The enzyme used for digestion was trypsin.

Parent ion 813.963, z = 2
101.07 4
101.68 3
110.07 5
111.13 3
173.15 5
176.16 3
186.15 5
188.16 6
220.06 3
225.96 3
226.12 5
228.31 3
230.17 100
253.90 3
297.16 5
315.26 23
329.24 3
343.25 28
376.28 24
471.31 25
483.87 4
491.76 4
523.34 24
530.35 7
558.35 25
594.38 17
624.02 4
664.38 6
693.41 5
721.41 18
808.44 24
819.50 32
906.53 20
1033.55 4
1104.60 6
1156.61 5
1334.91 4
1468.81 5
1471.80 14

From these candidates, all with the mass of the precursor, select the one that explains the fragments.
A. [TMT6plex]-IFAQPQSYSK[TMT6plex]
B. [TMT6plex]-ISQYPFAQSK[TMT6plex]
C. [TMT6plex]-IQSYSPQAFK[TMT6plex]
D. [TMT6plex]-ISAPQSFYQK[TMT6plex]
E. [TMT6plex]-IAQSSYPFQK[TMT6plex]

[TMT6plex]-IQSYSPQAFK[TMT6plex], listed as C. Number of matched b and y ions: 2 for A, 5 for B, 13 for C, 2 for D and 2 for E.

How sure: secure, 99%
Labelled peaks:
101.07: immonium Q
226.12: int. PQ
230.17: tag ion
297.16: int. PQA
315.26: a1
343.25: b1
376.28: y1
471.31: b2
523.34: y2
530.35: a3
558.35: b3
594.38: y3
693.41: a4
721.41: b4
808.44: b5
819.50: y5
906.53: y6
1033.55: b7
1104.60: b8
1156.61: y8